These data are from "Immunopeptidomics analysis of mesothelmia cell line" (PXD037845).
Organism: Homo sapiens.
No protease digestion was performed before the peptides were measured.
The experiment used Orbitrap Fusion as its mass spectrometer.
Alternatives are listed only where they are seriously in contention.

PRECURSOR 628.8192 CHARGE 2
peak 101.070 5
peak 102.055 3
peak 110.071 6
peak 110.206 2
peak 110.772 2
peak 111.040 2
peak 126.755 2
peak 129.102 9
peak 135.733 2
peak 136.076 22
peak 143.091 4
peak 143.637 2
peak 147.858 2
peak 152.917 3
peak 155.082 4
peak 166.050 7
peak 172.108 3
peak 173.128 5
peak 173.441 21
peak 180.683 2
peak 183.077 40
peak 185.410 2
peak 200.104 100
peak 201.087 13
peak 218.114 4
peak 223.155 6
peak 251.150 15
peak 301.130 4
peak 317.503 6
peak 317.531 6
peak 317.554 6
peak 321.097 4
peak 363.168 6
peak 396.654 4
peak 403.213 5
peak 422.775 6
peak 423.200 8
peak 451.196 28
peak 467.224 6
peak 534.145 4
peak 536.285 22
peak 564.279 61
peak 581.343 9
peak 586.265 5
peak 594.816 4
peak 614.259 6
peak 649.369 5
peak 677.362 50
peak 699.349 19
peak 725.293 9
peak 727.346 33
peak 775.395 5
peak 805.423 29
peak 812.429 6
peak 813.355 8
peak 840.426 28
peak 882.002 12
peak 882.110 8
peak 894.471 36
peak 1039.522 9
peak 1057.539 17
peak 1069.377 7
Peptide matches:
* AQYPSEHLIQA - 99%
Formula: C56H85N15O18; Error: +3.3 ppm; Explained intensity: 55%; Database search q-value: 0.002; Species: Homo sapiens; Precursor neutral mass: 1255.624 Da; Order not fixed by the main ion series: A1-Q2, P4-E6, Q10-A11
Peaks accounted for:
peak 101.070 5 "immonium Q"
peak 102.055 3 "immonium E"
peak 110.071 6 "immonium H"
peak 110.206 2 "unknown"
peak 110.772 2 "unknown"
peak 111.040 2 "unknown"
peak 126.755 2 "unknown"
peak 129.102 9 "unknown"
peak 135.733 2 "unknown"
peak 136.076 22 "immonium Y"
peak 143.091 4 "unknown"
peak 143.637 2 "unknown"
peak 147.858 2 "unknown"
peak 152.917 3 "unknown"
peak 155.082 4 "unknown"
peak 166.050 7 "unknown"
peak 172.108 3 "a2"
peak 173.128 5 "unknown"
peak 173.441 21 "unknown"
peak 180.683 2 "unknown"
peak 183.077 40 "b2-NH3"
peak 185.410 2 "unknown"
peak 200.104 100 "b2"
peak 201.087 13 "y2-NH3"
peak 218.114 4 "y2"
peak 223.155 6 "unknown"
peak 251.150 15 "unknown"
peak 301.130 4 "unknown"
peak 317.503 6 "unknown"
peak 317.531 6 "unknown"
peak 317.554 6 "unknown"
peak 321.097 4 "unknown"
peak 363.168 6 "b3"
peak 396.654 4 "unknown"
peak 403.213 5 "unknown"
peak 422.775 6 "unknown"
peak 423.200 8 "unknown"
peak 451.196 28 "PSEH internal"
peak 467.224 6 "SEHL internal"
peak 534.145 4 "unknown"
peak 536.285 22 "unknown"
peak 564.279 61 "PSEHL internal"
peak 581.343 9 "y5"
peak 586.265 5 "unknown"
peak 594.816 4 "unknown"
peak 614.259 6 "unknown"
peak 649.369 5 "unknown"
peak 677.362 50 "PSEHLI internal"
peak 699.349 19 "unknown"
peak 725.293 9 "unknown"
peak 727.346 33 "unknown"
peak 775.395 5 "unknown"
peak 805.423 29 "unknown"
peak 812.429 6 "unknown"
peak 813.355 8 "b7"
peak 840.426 28 "unknown"
peak 882.002 12 "unknown"
peak 882.110 8 "unknown"
peak 894.471 36 "y8"
peak 1039.522 9 "b9"
peak 1057.539 17 "y9"
peak 1069.377 7 "unknown"